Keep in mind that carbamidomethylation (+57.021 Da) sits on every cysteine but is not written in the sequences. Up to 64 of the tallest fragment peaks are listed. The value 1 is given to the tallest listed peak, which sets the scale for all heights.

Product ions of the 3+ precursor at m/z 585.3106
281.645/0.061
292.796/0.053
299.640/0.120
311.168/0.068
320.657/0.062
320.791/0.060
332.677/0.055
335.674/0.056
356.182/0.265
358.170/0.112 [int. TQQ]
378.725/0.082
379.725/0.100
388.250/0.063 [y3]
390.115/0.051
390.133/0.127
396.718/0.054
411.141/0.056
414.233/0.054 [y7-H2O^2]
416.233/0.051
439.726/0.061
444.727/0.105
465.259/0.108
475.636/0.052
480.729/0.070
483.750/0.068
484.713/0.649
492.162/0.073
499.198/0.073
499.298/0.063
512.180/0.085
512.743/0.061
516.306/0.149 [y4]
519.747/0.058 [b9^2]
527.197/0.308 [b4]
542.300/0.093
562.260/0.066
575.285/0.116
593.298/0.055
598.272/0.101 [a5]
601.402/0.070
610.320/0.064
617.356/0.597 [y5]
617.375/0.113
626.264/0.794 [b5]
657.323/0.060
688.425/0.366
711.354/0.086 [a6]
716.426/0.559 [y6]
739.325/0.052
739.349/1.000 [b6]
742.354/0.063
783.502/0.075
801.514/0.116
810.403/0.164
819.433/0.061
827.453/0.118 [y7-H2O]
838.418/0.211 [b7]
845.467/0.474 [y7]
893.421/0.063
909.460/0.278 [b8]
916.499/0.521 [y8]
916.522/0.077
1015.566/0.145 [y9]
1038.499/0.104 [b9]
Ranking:
- M[+15.9949]QHNVLVAEVTQQLK [99%]
Modifications: oxidation on M1
Formula: C75H128N22O24S
Share of listed intensity explained: 56%
Cleavages seen: 9 of 14
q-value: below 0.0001
Protein match: Cullin-3 (CUL3, A0AAA9T669)
Location: 755-769
Neutral mass: 1752.910 Da
Residues the ladder does not order: M1-N4, Q13-K15

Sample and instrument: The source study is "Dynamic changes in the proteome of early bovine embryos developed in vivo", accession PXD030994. Taxonomy: Bos taurus. Sample details: strain: Holstein (donor dams); material: pooled embryos; setting: developed in vivo; time: blastocyst. Cleaved with trypsin. Data were collected on timsTOF Pro.